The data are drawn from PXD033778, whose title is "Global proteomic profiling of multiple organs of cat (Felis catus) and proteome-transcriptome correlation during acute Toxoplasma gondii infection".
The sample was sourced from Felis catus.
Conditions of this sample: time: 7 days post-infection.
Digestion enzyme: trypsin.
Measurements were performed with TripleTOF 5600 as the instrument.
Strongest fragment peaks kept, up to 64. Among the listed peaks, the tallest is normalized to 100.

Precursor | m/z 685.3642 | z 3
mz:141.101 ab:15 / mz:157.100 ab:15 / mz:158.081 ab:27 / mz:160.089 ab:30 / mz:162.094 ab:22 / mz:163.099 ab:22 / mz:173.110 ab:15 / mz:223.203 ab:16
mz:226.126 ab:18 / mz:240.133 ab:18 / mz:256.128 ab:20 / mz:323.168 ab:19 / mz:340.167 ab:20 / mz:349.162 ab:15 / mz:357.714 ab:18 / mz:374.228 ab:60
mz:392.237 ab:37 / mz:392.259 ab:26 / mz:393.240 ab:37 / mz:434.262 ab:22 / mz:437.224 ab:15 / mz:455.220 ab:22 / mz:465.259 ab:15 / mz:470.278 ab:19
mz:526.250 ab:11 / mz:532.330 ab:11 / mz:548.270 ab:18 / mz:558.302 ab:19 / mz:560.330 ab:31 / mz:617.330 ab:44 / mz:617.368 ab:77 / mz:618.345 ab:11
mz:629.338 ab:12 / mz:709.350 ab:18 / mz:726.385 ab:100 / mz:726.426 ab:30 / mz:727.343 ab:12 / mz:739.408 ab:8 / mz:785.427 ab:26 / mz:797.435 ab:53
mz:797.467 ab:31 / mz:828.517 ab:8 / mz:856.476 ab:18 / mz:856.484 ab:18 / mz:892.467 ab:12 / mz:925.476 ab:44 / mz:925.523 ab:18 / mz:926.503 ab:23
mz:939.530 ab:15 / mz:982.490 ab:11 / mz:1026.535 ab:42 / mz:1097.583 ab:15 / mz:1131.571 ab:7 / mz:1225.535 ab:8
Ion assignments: 726.39 y7 | 617.37 b4 | 797.44 y8 | 925.48 y9 | 1026.54 y10 | 560.33 b3 | 558.30 y5 | 240.13 internal PAA | 709.35 y7-NH3 | 856.48 b7 | 939.53 b8-H2O | 1097.58 y11 | 629.34 y6 | 532.33 a3
Sequence: (itraq8)-SPAGPAATATQAPAANTPR, near certain, 99%
Modified residues: an iTRAQ 8-plex tag on the N-terminus
Formula: C80[13C]7H144N27[15N]O29
Calculated monoisotopic mass: 2053.0859 Da
Mass error: -7.4 ppm
Share of listed intensity explained: 36%
Source protein: Treacle protein domain-containing protein (TCOF1, A0ABI7YJ15)
Protein positions: 979-997
Species: Felis catus
Observed mass: 2053.071 Da